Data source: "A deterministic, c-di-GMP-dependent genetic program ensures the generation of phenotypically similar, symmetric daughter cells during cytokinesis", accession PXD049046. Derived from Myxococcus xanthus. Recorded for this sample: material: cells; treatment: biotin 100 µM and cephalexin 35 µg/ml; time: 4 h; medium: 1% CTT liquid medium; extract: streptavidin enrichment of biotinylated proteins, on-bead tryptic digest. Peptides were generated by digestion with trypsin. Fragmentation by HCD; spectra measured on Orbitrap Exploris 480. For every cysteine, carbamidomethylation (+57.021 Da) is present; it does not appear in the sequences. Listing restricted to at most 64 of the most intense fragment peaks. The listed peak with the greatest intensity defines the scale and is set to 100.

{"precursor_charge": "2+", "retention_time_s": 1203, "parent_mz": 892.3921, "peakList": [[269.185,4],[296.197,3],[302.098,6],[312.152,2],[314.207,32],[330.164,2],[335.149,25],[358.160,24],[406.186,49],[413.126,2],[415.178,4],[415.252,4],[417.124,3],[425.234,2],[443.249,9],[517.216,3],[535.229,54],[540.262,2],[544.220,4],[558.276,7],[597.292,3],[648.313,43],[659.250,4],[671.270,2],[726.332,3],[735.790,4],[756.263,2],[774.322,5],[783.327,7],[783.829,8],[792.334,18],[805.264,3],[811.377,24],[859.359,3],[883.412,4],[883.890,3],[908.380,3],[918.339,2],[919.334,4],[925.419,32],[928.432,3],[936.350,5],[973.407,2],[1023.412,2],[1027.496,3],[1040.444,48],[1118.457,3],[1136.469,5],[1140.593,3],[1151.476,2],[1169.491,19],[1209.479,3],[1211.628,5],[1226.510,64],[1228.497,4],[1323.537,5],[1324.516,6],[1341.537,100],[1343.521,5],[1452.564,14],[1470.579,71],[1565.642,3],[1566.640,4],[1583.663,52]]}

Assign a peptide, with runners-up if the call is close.
TVLEDGEDNYLEACR (near certain)

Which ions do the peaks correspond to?
335.149 y2; 406.186 y3; 535.229 y4; 648.313 y5; 811.377 y6; 925.419 y7; 1040.444 y8; 1169.491 y9; 1226.510 y10; 1341.537 y11; 671.270 y11++; 1470.579 y12; 735.790 y12++; 1583.663 y13; 792.334 y13++; 314.207 b3; 443.249 b4; 558.276 b5; 859.359 b8; 973.407 b9; 1136.469 b10; 517.216 y4-H2O; 1023.412 y8-NH3; 1151.476 y9-H2O; 1209.479 y10-NH3; 1324.516 y11-NH3; 1452.564 y12-H2O; 1565.642 y13-H2O; 1566.640 y13-NH3; 783.327 y13-H2O++; 783.829 y13-NH3++; 296.197 b3-H2O; 425.234 b4-H2O; 540.262 b5-H2O; 597.292 b6-H2O; 726.332 b7-H2O; 1118.457 b10-H2O; 415.252 a4; 302.098 internal EDG; 358.160 internal LED; 417.124 internal DGED

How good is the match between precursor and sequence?
Since the calculated m/z is 892.3938, the error works out to -1.9 ppm.